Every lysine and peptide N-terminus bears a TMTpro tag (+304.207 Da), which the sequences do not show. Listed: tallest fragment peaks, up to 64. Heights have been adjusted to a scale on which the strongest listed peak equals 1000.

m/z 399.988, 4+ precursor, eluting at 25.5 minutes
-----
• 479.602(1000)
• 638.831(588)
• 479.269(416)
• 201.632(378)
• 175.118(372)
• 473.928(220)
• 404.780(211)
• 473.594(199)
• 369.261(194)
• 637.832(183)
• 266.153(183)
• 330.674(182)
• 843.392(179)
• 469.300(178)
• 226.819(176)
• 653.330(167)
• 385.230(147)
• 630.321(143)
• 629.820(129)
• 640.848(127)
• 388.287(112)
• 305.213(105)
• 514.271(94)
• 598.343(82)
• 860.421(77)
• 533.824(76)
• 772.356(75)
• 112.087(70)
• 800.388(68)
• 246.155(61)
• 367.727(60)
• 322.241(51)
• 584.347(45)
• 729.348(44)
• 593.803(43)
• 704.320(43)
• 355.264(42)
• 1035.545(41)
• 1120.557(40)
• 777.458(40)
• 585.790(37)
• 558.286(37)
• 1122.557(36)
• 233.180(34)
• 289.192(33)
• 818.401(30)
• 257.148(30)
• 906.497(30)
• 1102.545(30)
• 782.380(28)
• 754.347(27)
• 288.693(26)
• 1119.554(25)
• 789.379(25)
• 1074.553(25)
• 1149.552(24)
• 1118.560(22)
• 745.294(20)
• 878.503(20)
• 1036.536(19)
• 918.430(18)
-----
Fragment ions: imm. R-NH3 (112.087), y1 (175.118), y3++ (201.632), y4-H2O++ (257.148), y4++ (266.153), whole tag (305.213), y5++ (330.674), b1++ (369.261), y3-NH3 (385.230), b2++ (404.780), b3++ (469.300), y4-NH3 (514.271), b4++ (533.824), b5++ (598.343), y6-NH3 (772.356), y6 (789.379), y7-NH3 (843.392), y7 (860.421)
Best hit: KAEEEARR 0.99
Modified residues: only the fixed ones
Calculated mass: 1595.9240 Da
Share of listed intensity explained: 37%
Backbone bonds with an ion: 6 of 7
Measured neutral mass: 1595.923 Da

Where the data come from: The digestion used trypsin. MS used: Orbitrap Fusion Lumos.